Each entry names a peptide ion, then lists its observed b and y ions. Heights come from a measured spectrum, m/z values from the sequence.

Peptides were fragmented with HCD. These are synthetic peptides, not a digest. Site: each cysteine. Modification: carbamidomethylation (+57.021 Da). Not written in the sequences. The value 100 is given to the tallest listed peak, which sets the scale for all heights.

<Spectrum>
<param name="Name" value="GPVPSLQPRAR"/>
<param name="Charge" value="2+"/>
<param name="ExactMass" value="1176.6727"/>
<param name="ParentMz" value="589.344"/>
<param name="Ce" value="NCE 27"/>
<mz_array>155.081 175.119 246.156 254.150 462.772 499.310 512.307 560.833 627.369 679.377 827.485 924.537 932.531 1003.568 1023.606</mz_array>
<intensity_array>23 13 2 12 100 7 4 3 3 2 3 34 2 6 3</intensity_array>
<ion>"b2" "y1" "y2" "b3" "y8++" "y4" "y9++" "y10++" "y5" "b7" "y7" "y8" "b9" "b10" "y9"</ion>
</Spectrum>

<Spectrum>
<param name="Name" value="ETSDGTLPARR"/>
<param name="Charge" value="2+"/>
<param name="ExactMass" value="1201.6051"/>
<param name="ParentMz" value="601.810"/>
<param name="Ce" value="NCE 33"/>
<mz_array>175.119 231.098 385.735 443.249 486.765 499.310 537.289 713.442 770.463 1028.501</mz_array>
<intensity_array>20 3 100 3 10 14 21 3 3 5</intensity_array>
<ion>"y1" "b2" "y7++" "y8++" "y9++" "y4" "y10++" "y6" "y7" "b10"</ion>
</Spectrum>

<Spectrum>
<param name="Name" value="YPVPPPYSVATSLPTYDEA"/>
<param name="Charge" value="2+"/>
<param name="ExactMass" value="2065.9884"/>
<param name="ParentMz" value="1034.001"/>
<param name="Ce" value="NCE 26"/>
<mz_array>219.098 261.123 334.124 360.192 457.245 497.188 598.235 695.288 808.372 814.413 895.404 901.445 996.452 1000.514 1067.489 1071.551 1172.599 1259.631 1372.715 1570.815 1707.811</mz_array>
<intensity_array>3 4 3 5 1 7 1 100 10 3 3 3 3 9 2 8 7 11 60 3 3</intensity_array>
<ion>"y2" "b2" "y3" "b3" "b4" "y4" "y5" "y6" "y7" "b7" "y8" "b8" "y9" "b9" "y10" "b10" "b11" "b12" "b13" "b15" "y16"</ion>
</Spectrum>

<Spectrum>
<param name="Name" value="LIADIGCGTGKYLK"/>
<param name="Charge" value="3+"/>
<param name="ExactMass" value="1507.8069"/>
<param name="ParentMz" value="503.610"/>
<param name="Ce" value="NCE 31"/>
<mz_array>147.113 227.175 260.197 298.213 355.216 413.239 423.260 463.742 492.253 548.795 606.308 608.377 641.827 698.369 709.424 766.446 800.397 926.476 983.498 1096.582 1211.609</mz_array>
<intensity_array>19 31 9 3 5 2 6 7 27 50 20 6 100 14 3 18 3 10 30 3 2</intensity_array>
<ion>"y1" "b2" "y2" "b3" "y6++" "b4" "y3" "y8++" "y9++" "y10++" "y11++" "y5" "y12++" "y13++" "y6" "y7" "b8" "y8" "y9" "y10" "y11"</ion>
</Spectrum>

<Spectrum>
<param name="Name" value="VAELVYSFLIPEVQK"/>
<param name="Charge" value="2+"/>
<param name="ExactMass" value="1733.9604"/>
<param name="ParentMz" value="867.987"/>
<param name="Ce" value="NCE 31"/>
<mz_array>147.113 171.113 275.171 300.155 374.240 413.239 503.282 512.308 600.335 713.419 826.503 973.572 1060.604 1223.667 1322.735</mz_array>
<intensity_array>6 19 9 37 10 34 3 9 100 18 11 10 16 29 7</intensity_array>
<ion>"y1" "b2" "y2" "b3" "y3" "b4" "y4" "b5" "y5" "y6" "y7" "y8" "y9" "y10" "y11"</ion>
</Spectrum>

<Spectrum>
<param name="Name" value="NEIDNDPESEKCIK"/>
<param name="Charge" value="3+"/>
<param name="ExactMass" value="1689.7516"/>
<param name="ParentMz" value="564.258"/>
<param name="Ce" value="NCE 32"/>
<mz_array>147.113 244.093 260.197 357.177 382.702 420.228 447.223 495.750 548.323 553.263 610.285 667.798 677.365 701.274 724.340 764.397 788.862 893.440 990.492 1105.519 1219.562 1334.589</mz_array>
<intensity_array>13 44 4 10 5 11 2 100 8 20 22 70 5 2 39 21 3 8 47 5 2 2</intensity_array>
<ion>"y1" "b2" "y2" "b3" "y6++" "y3" "y7++" "y8++" "y4" "y9++" "y10++" "y11++" "y5" "b6" "y12++" "y6" "y13++" "y7" "y8" "y9" "y10" "y11"</ion>
</Spectrum>